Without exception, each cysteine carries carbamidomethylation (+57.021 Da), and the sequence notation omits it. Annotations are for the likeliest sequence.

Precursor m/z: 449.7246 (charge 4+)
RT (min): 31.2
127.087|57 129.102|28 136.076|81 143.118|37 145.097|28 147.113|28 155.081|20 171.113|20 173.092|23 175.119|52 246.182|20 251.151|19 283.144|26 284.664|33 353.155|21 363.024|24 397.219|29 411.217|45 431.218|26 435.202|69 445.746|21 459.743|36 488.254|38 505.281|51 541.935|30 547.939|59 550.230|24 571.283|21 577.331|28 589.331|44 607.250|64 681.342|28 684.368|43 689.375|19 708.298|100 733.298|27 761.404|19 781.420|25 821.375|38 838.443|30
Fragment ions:
- 175.119: y1 +R
- 435.202: y3 +ME
- 550.230: y4 +N[Deamidated]
- 607.250: y5 +G
- 708.298: y6 +T
- 821.375: y7 +L
- 547.939: y14^3
- 155.081: b2 +GP
- 838.443: b8
- 488.254: b9^2 +H
- 397.219: b11^3 +LT
- 681.342: b13^2 +GN[Deamidated]
- 127.087: a2
- 251.151: int. LH
Peptide call: GPGREVELHLTGN[Deamidated]MER, 0.99
Modifications: deamidation on N13
Formula: C74H122N24O26S
Error: +0.6 ppm
Backbone bonds with an ion: 8 of 15
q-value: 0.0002
Protein's organism: Cupriavidus necator
Order not fixed by the main ion series: G1-P2, G3-L8, M14-E15

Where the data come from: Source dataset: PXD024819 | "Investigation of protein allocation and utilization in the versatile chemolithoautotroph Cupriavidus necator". The sample was obtained from Cupriavidus necator H16. Recorded for this sample: strain: H16 (DSM 428); genome: GCA_000009285.2; material: whole cells; setting: chemostat steady state; medium: minimal medium, ammonium limitation (fructose carbon source); dilution rate: 0.25 per hour. Digest: trypsin. Spectra were acquired by HCD fragmentation; the instrument was Q Exactive HF.